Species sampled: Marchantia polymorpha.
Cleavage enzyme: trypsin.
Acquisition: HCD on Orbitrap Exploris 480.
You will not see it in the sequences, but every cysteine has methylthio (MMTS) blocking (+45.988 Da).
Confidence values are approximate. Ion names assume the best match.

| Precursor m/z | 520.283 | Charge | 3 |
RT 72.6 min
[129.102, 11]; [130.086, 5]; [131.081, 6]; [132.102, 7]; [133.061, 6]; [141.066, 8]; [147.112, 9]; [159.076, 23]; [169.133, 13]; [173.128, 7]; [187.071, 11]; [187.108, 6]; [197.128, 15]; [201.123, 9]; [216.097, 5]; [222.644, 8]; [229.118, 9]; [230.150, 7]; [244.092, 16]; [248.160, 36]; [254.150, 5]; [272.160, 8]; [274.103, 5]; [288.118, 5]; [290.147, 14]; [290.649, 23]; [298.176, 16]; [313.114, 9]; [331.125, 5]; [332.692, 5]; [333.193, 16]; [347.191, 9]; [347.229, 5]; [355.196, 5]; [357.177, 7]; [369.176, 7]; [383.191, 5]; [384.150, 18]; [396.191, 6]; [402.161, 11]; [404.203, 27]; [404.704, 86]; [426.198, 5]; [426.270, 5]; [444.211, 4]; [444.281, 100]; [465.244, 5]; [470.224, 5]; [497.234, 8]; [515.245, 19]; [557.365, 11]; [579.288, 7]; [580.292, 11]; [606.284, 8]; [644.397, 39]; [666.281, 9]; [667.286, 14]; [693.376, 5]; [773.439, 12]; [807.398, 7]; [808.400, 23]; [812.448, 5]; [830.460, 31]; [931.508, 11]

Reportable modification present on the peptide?
No, nothing to report.

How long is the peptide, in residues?
It contains 15 residues.

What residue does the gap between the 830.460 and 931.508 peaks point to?
With a residue mass of 101.048, threonine (T) matches the gap of 101.048.

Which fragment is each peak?
y(1)-H2O at 129.10, y(1)-NH3 at 130.09, internal SA-CO at 131.08, internal SA-H2O at 141.07, y(1) at 147.11, internal SA at 159.08, internal PV-CO at 169.13, internal GE at 187.07, internal PV at 197.13, a(2) at 201.12, internal QS at 216.10, y(4)²⁺ at 222.64, b(2) at 229.12, y(2)-H2O at 230.15, internal DQ at 244.09, y(2) at 248.16, internal SAL-H2O at 254.15, internal SAL at 272.16, internal GES at 274.10, internal TGE at 288.12, internal SLP at 298.18, internal DQS-H2O at 313.11, internal DQS at 331.13, y(3) at 347.23, b(3) at 357.18, internal DQSA at 402.16, b(4)-H2O at 426.20, y(4)-H2O at 426.27, b(4) at 444.21, y(4) at 444.28, b(5)-H2O at 497.23, b(5) at 515.25, y(5) at 557.37, y(6) at 644.40, y(7) at 773.44, y(8)-H2O at 812.45, y(8) at 830.46, y(9) at 931.51

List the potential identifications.
IDQSALTGESLPVTK, 0.99

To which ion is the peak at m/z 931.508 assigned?
m/z 931.508 is due to y(9), that is, the last 9 residues (TGESLPVTK), charge 1+.

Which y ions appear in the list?
y1, y2, y3, y4, y5, y6, y7, y8 and y9.